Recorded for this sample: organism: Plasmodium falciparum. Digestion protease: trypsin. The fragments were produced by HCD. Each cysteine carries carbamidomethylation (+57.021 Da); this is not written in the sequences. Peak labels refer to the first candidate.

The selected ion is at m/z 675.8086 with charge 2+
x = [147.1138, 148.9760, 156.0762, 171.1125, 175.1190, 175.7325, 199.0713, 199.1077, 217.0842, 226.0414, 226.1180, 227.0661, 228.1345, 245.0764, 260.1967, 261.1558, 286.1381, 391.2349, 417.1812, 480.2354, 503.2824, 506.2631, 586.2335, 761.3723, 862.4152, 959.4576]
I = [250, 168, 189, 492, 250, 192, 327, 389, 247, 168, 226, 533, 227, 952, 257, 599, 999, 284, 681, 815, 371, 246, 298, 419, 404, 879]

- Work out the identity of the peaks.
  147.1138 y1, 171.1125 internal PT-CO, 199.1077 internal PT, 217.0842 a2, 227.0661 b2-H2O, 228.1345 internal LN, 245.0764 b2, 261.1558 y2, 480.2354 y8++, 503.2824 y4, 586.2335 internal PTEEE, 761.3723 y6, 862.4152 y7, 959.4576 y8

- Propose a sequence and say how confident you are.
  EDFPTEEELNK - 99%

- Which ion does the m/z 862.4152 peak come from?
  The peak at m/z 862.4152 is assigned to y7, which represents the last 7 residues (TEEELNK), charge 1+.